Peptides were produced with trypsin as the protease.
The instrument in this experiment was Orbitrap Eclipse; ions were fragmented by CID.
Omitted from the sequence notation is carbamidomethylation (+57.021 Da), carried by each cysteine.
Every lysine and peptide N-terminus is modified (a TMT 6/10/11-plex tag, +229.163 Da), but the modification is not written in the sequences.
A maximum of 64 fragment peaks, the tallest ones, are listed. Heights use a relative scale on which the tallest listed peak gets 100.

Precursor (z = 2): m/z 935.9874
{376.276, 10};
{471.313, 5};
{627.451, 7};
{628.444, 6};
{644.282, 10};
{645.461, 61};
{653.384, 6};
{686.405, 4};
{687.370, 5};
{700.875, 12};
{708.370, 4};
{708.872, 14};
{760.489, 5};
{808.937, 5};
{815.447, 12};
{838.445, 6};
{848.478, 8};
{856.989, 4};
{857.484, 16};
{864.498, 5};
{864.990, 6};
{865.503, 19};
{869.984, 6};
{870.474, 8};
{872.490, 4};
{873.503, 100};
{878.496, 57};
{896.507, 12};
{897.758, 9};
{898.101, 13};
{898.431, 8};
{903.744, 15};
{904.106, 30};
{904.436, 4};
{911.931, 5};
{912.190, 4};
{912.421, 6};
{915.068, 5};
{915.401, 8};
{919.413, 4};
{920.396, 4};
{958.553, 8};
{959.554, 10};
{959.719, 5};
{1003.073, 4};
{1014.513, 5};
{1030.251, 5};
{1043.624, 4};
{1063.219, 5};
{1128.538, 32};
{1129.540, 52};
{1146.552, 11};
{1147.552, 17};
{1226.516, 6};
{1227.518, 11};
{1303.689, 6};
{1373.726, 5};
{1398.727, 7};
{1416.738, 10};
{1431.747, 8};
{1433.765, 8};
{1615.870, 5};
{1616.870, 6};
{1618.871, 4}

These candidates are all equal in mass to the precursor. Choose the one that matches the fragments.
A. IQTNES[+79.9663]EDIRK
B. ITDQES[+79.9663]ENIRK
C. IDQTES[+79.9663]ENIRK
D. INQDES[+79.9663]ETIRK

IQTNES[+79.9663]EDIRK, candidate A.

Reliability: near certain, 99%
Fragment ions:
ion	m/z
y1	376.28
b2	471.31
y3-H2O	627.45
y3	645.46
b4	686.41
y4	760.49
b5	815.45
y6-H3PO4	958.55
b8-H3PO4	1128.54
b8	1226.52